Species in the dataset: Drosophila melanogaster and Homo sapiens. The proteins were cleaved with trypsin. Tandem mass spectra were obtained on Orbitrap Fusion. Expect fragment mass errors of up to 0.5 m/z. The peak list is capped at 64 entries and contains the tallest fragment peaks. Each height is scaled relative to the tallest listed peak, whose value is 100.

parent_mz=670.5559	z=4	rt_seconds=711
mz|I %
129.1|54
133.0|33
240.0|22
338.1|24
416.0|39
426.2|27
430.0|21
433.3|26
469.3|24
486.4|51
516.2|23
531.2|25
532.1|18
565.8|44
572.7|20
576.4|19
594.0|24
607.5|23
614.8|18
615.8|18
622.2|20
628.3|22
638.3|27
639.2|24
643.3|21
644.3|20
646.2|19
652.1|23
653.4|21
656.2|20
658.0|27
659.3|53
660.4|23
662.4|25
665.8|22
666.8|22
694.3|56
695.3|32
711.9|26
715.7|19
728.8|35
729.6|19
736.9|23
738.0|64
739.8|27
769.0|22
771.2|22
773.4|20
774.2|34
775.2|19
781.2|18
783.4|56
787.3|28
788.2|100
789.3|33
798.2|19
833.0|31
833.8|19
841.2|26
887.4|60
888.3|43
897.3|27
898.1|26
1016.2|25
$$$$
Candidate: TVHHDTHQSTC[Carbamidomethyl]TC[Carbamidomethyl]VQVEQDQLR [0.99]
Mods: carbamidomethylation on C11 and carbamidomethylation on C13; Calculated monoisotopic mass: 2678.1925 Da; Mass error: +0.7 ppm; Explained intensity: 33%; Cleavages seen: 9 of 21; Protein match: rRNA biogenesis protein RRP5 (Rrp5, Q9VC94); Organism: Drosophila melanogaster; Order taken from the database: T1-H3, H4-T10, C11-C13, Q20-R22
Matched peaks:
416.0	y3
531.2	y4
659.3	y5
788.2	y6
887.4	y7
338.1	b3
572.7	b10(2+)
783.4	b13(2+)
833.0	b14(2+)
771.2	y6-17
694.3	b12-18(2+)
774.2	b13-18(2+)
660.4	y5 13C
789.3	y6 13C
888.3	y7 13C